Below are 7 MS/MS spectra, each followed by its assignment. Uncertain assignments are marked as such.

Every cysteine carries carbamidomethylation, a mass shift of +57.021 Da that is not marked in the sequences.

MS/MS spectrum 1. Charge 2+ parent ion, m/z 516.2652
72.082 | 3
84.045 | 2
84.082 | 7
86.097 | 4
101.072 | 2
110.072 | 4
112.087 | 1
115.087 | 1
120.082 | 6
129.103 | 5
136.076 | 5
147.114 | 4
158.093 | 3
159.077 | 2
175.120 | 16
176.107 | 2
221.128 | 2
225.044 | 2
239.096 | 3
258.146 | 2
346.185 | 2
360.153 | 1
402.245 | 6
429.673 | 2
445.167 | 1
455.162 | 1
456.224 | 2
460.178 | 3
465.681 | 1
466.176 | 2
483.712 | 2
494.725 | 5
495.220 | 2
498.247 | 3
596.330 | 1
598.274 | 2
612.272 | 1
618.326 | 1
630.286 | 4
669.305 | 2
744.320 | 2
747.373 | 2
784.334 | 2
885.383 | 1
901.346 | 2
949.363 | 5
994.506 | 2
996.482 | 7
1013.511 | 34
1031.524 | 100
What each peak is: none made
Likeliest peptide: no peptide assigned

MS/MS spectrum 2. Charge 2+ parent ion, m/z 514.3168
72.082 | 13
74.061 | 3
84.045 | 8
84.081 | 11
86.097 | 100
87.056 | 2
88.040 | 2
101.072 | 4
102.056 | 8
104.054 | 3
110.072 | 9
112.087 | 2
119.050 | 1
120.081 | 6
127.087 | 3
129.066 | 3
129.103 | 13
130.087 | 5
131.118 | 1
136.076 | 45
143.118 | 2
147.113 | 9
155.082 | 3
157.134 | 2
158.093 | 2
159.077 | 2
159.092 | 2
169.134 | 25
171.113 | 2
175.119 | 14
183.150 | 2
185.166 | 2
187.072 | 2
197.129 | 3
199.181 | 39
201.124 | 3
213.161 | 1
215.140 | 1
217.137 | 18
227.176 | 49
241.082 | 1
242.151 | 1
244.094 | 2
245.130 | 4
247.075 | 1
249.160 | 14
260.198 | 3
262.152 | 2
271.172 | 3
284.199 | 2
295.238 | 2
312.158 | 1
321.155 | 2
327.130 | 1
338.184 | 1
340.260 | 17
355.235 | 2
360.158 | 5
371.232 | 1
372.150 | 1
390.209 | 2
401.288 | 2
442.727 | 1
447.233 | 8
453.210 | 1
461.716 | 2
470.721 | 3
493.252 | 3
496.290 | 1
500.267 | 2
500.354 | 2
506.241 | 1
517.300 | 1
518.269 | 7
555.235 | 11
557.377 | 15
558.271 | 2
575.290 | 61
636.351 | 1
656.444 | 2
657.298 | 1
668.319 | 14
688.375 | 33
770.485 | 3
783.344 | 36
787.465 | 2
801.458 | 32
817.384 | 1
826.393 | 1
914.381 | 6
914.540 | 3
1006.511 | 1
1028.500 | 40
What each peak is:
| m/z | ion |
|---|---|
| 175.119 | y1 |
| 262.152 | y2 |
| 390.209 | y4 |
| 447.233 | y5 |
| 518.269 | y6 |
| 575.290 | y7 |
| 688.375 | y8 |
| 801.458 | y9 |
| 914.540 | y10 |
| 227.176 | b2 |
| 340.260 | b3 |
| 158.093 | y1-17 |
| 199.181 | a2 |
| 101.072 | GA-28 internal |
| 129.066 | GA internal |
| 143.118 | IG-28 internal |
| 159.077 | AS internal |
| 171.113 | IG internal |
| 242.151 | IGA internal |
| 284.199 | LIG internal |
| 355.235 | LIGA internal |
| 86.097 | imm. L/I |
| 112.087 | imm. R-17 |
Likeliest peptide: ILLIGAGGASR, 0.65; alternatively LILIGAGASGR, 0.30

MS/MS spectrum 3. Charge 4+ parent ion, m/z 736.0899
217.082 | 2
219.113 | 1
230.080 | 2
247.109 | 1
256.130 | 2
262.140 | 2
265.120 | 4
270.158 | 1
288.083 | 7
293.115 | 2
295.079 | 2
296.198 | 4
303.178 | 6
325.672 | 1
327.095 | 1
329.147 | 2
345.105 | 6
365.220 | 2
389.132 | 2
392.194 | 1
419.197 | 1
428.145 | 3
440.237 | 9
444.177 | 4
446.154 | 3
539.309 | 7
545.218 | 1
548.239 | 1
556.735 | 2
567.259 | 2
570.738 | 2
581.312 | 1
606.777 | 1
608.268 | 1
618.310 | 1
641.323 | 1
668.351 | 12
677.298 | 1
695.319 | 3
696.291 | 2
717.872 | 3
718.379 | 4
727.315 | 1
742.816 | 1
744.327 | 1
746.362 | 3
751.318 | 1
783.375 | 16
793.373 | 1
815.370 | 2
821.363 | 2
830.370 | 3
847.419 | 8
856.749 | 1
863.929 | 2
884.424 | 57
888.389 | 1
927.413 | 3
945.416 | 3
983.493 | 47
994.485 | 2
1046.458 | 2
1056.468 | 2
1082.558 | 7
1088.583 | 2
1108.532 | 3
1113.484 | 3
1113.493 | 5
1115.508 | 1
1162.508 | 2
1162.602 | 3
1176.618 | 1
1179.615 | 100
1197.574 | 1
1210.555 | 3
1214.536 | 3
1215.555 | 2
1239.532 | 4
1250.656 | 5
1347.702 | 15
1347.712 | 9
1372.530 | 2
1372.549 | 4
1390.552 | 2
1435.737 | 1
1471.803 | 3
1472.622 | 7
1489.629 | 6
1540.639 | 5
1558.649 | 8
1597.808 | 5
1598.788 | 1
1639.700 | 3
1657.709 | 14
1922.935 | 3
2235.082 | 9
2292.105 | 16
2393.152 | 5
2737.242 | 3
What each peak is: none made
Likeliest peptide: unidentified

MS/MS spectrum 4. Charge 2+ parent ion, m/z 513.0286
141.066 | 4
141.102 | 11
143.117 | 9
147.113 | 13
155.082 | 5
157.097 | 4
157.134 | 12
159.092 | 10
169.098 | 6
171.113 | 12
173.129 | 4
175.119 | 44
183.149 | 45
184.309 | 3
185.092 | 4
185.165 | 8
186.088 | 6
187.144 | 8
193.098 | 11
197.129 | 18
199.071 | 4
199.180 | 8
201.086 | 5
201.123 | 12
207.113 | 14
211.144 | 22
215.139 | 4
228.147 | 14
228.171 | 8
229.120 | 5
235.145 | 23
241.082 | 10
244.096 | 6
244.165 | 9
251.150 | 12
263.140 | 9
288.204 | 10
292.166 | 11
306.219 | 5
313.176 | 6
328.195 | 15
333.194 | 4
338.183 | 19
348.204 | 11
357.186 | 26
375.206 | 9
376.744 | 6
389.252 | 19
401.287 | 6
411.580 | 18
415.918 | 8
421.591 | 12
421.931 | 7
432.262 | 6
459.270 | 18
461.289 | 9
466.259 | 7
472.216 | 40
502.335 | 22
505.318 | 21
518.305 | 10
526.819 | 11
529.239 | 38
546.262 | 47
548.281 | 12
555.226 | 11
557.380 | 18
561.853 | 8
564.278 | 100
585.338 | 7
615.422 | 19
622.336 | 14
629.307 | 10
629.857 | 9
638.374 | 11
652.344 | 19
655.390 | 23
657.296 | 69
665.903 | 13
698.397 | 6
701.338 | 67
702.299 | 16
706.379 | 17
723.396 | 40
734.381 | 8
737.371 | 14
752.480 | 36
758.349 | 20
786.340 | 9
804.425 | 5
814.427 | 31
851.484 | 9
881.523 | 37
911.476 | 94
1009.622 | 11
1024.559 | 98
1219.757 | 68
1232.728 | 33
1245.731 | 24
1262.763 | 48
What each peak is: none made
Likeliest peptide: no peptide assigned

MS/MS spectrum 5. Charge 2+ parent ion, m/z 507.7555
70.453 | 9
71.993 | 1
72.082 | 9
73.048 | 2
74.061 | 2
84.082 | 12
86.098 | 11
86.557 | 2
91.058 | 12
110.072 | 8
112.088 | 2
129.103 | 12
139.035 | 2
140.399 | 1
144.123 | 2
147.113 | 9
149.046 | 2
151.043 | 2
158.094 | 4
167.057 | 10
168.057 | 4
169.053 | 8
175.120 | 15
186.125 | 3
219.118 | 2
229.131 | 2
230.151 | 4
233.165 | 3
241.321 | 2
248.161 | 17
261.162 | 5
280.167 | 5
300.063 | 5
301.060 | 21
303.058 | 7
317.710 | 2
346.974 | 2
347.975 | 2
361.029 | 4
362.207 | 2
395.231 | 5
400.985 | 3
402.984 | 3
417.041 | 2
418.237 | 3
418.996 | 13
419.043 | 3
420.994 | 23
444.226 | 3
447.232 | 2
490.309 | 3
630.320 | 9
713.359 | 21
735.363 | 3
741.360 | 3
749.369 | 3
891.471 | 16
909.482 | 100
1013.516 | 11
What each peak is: none made
Likeliest peptide: unidentified

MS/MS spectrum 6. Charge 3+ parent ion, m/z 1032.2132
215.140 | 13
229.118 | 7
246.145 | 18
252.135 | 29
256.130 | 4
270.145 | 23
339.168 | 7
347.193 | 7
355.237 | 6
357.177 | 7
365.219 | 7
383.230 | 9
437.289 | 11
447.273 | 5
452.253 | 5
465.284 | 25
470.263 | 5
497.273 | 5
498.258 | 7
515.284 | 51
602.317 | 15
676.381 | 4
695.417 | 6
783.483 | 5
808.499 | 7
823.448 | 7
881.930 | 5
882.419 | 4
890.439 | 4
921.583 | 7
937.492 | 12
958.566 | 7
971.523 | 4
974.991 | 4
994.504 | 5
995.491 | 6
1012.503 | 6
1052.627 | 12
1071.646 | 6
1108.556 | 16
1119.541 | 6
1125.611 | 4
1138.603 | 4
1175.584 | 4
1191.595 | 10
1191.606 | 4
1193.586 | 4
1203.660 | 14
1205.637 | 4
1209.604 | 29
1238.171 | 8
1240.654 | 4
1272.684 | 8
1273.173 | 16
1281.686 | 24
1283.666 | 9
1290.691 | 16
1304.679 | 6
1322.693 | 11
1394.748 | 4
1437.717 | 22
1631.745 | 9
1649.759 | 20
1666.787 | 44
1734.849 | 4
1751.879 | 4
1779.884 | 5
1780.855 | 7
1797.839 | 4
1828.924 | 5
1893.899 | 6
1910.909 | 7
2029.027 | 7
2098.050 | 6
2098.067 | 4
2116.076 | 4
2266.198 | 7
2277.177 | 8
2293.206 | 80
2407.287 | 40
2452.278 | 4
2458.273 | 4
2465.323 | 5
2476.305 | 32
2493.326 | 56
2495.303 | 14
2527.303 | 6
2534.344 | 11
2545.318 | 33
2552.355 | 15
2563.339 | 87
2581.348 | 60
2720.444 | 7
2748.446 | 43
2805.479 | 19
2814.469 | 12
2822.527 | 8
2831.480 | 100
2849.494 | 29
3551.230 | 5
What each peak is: none made
Likeliest peptide: unknown

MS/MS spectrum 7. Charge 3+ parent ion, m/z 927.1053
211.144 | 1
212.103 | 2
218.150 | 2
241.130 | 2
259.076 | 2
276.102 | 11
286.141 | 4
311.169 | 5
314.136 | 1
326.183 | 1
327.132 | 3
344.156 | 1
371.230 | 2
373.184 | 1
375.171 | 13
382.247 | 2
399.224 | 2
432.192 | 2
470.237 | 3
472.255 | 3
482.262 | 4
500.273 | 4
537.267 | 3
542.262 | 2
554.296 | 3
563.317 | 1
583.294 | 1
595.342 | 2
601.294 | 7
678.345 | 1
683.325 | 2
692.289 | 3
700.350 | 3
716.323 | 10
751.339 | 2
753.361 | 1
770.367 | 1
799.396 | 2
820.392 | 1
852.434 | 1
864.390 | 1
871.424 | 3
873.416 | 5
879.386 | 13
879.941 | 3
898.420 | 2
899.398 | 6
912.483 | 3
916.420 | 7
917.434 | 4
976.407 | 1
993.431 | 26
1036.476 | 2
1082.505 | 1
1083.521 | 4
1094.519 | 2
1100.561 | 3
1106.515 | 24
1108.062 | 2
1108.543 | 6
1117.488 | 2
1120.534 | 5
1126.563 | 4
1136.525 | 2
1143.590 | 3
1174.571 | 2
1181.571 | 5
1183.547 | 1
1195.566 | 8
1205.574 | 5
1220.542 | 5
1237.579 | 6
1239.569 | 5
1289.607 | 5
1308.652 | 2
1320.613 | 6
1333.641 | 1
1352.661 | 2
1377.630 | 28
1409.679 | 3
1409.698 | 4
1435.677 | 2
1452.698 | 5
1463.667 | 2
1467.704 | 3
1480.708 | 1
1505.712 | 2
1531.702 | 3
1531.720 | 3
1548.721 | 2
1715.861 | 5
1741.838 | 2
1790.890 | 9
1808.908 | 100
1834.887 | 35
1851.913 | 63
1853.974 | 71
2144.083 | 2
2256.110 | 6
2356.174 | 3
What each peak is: none made
Likeliest peptide: not identified

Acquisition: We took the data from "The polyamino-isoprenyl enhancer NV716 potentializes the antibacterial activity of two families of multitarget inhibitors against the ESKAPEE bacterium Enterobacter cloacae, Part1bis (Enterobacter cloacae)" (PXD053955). Source organism: Enterobacter cloacae. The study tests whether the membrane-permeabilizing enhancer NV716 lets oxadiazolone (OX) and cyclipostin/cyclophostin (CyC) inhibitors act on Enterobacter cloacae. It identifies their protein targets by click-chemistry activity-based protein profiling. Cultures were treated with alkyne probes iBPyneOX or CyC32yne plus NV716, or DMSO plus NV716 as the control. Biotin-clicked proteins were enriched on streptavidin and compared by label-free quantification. Digest: trypsin. What were the spectra measured on? Q Exactive Plus. Fragment peaks have been charge-reduced to 1+ wherever their charge could be determined.